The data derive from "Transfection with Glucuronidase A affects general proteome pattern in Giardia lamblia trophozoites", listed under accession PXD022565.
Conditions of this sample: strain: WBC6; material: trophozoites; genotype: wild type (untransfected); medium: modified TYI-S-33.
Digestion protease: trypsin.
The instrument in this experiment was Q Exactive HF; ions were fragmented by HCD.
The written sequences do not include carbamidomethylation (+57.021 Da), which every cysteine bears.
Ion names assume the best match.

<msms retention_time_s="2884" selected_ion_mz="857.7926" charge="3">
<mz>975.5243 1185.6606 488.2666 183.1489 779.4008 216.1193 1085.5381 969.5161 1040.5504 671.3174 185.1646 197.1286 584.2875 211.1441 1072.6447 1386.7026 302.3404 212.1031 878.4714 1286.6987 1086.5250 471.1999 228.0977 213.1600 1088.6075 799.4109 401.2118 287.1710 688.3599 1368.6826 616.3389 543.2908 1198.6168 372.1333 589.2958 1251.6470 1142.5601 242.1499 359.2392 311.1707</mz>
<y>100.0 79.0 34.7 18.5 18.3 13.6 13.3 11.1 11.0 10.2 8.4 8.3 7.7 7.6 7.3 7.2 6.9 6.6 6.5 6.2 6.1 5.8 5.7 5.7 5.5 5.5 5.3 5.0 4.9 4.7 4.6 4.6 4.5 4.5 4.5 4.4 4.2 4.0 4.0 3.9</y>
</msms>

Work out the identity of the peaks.
y3 +LAR (359.2392), y5 +QE (616.3389), y6 +Y (779.4008), y7 +V (878.4714), y8 +P (975.5243), y8²⁺ (488.2666), y9 +I (1088.6075), y10 +P (1185.6606), y11 +T (1286.6987), b7 (799.4109), b9 +GL (969.5161), b10 +A (1040.5504), b12 +TG (1198.6168), b14 +ST (1386.7026), b14-H2O (1368.6826), int. PI-CO (183.1489), int. VL-CO (185.1646), int. PV (197.1286), int. PI (211.1441), int. PN (212.1031), int. VL (213.1600), int. GLA (242.1499), int. PNC (372.1333), int. PNCV (471.1999), int. PNCVL (584.2875)

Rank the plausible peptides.
#1 SKPNCVLGLATGSTPIPVYQELAR (99%)